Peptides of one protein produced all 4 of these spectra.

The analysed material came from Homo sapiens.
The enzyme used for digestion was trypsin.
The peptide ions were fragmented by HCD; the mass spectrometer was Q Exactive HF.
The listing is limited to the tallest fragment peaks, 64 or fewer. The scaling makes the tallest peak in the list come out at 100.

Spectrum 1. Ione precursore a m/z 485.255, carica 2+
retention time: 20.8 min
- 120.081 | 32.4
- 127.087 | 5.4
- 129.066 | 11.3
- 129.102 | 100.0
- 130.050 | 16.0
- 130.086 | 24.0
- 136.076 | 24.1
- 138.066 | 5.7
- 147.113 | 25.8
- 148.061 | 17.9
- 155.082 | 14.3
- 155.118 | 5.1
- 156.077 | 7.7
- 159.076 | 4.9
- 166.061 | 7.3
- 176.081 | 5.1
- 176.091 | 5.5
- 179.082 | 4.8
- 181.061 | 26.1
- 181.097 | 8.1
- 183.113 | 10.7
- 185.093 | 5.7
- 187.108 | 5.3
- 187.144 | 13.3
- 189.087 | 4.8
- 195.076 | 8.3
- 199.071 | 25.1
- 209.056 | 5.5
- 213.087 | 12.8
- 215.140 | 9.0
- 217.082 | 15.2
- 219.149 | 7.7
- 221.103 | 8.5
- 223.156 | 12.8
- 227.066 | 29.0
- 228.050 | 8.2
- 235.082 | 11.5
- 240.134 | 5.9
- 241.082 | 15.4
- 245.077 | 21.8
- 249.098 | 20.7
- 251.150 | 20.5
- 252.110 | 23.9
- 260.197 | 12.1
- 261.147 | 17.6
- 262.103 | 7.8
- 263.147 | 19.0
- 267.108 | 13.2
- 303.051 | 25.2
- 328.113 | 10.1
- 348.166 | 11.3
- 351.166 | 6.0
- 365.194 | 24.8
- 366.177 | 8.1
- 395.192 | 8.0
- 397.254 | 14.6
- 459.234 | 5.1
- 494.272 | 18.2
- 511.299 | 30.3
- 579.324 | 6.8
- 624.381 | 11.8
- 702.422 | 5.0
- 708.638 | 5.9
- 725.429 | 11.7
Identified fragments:
y1 147.113
y2 260.197
y3 397.254
y4 511.299
y5 624.381
y6 725.429
b2 245.077
y1-H2O 129.102
y1-NH3 130.086
y4-NH3 494.272
b2-H2O 227.066
b3-H2O 328.113
a2 217.082
internal LNH 365.194
Peptide call: EDTLNHLK (near certain)

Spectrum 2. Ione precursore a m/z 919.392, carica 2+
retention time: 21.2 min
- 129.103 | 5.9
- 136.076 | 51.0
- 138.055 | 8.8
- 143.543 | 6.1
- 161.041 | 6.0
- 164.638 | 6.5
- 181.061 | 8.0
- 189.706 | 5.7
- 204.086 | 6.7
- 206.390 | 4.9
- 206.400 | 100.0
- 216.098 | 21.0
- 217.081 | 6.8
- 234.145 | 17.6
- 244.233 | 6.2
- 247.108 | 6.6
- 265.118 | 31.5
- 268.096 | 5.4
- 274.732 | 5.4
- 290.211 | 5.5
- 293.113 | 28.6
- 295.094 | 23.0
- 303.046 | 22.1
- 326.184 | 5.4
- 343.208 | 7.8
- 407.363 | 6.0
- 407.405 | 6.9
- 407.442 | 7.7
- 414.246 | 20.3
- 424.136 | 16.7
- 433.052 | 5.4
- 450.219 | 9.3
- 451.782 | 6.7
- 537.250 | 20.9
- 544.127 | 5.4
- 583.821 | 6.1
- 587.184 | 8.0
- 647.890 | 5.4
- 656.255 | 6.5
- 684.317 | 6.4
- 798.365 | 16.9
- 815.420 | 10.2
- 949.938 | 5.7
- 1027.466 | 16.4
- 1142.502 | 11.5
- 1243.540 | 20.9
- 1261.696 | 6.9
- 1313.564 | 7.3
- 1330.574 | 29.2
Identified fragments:
y2 234.145
y4 450.219
y5 537.250
y6 684.317
y7 798.365
y9 1027.466
y10 1142.502
y11 1243.540
y12 1330.574
b2 293.113
y1-H2O 129.103
a2 265.118
internal SQ 216.098
internal ES 217.081
imm. Y 136.076
Peptide call: YESQSTDTQNFSSESK (near certain)

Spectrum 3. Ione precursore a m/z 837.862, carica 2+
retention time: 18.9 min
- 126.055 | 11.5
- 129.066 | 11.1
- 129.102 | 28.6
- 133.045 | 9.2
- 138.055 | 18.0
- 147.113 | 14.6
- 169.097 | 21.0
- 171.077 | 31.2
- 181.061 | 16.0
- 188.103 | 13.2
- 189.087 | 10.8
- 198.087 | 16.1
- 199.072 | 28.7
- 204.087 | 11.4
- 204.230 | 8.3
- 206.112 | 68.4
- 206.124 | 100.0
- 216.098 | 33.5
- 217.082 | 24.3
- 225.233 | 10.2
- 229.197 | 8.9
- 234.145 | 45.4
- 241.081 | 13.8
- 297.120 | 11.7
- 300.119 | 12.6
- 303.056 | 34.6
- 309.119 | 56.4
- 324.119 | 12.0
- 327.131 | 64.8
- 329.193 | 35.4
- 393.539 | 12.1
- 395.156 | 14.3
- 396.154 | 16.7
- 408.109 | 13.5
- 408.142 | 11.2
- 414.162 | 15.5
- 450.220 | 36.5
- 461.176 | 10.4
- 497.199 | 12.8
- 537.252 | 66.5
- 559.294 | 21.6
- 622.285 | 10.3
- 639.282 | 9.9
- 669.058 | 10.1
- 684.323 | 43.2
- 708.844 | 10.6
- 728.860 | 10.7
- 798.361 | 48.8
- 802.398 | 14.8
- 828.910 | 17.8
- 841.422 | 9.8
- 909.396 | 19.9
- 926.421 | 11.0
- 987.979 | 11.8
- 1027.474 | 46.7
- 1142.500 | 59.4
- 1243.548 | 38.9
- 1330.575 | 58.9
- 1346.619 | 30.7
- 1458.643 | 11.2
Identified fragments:
y1 147.113
y2 234.145
y4 450.220
y5 537.252
y6 684.323
y7 798.361
y8 926.421
y9 1027.474
y10 1142.500
y11 1243.548
y11 2+ 622.285
y12 1330.575
y13 1458.643
b2 217.082
y1-H2O 129.102
y8-NH3 909.396
b2-H2O 199.072
b3-H2O 327.131
b4-H2O 414.162
a2 189.087
internal SQ-CO 188.103
internal SQ-H2O 198.087
internal SQ 216.098
Peptide call: ESQSTDTQNFSSESK (near certain)

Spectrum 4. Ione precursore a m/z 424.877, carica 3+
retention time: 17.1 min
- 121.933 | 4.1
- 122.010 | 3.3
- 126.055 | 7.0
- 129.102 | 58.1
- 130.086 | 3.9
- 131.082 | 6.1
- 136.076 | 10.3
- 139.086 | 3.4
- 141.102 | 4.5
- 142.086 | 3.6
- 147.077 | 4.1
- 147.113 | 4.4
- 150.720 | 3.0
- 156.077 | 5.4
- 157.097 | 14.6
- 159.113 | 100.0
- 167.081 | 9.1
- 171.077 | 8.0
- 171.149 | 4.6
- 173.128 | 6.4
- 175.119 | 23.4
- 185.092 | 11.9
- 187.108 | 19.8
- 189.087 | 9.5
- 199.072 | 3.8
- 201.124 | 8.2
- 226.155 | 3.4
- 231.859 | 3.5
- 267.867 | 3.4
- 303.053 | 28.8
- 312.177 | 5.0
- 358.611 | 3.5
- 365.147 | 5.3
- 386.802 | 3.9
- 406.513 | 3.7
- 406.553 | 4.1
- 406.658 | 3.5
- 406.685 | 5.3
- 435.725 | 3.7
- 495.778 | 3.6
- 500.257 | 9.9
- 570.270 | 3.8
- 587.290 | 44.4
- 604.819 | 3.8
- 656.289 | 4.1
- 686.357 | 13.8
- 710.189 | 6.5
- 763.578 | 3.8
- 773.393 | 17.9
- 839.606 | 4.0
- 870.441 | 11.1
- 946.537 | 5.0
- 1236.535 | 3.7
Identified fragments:
y1 175.119
y2 312.177
y4 500.257
y5 587.290
y6 686.357
y7 773.393
y8 870.441
y8 2+ 435.725
b2 187.108
a2 159.113
internal SP-CO 157.097
internal SP-H2O 167.081
internal ST-H2O 171.077
internal SP 185.092
internal ST 189.087
Peptide call: SVESPSVSSTHR (near certain)

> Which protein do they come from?
Insulin-like growth factor-binding protein 3 (IGFBP3, P17936).

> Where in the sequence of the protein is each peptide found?
SVESPSVSSTHR (148-159), YESQSTDTQNFSSESK (190-205), ESQSTDTQNFSSESK (191-205), EDTLNHLK (218-225).

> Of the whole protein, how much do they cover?
Coverage: 36 of 291 residues, 12%.